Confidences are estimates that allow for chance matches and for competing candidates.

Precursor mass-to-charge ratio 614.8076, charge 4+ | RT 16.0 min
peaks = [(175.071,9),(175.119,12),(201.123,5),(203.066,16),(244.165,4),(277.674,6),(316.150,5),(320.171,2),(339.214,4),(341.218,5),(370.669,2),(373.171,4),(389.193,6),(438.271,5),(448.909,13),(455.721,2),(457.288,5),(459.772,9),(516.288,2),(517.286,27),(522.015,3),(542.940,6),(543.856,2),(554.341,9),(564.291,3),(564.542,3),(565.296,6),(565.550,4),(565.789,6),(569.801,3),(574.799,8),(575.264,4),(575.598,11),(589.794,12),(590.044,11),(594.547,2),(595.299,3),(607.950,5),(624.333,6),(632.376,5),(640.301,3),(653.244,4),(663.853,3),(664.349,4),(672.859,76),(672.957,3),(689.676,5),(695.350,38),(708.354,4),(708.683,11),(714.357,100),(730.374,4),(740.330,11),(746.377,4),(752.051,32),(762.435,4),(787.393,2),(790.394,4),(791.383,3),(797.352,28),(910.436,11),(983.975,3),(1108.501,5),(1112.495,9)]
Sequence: SDIGPARDANDPVDDRHAPPGKR
Assignment confidence: 0.99
Molecular formula: C101H162N36O36
Precursor mass error: +2.5 ppm
Share of listed intensity explained: 67%
Precursor neutral mass: 2455.201 Da
Peak labels:
a2 175.071
y1 175.119
b2 203.066
y5++ 277.674
b3 316.150
b4 373.171
y12+++ 448.909
y4 457.288
y8++ 459.772
y9++ 517.286
y5 554.341
y21++++ 564.291
y21++++ isotope 564.542
y10-H2O++ 565.789
y10++ 574.799
y11++ 624.333
y12-H2O++ 663.853
y12-NH3++ 664.349
y12++ 672.859
y19+++ 695.350
y20+++ 714.357
y13++ 730.374
y21+++ 752.051
y7 762.435
y14++ 787.393
y22+++ 790.394
b11 1112.495

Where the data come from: Sample species: Homo sapiens. Sample conditions: strain: HEK293T; material: cells. The protein sample was treated with trypsin for digestion. Ions fragmented via HCD.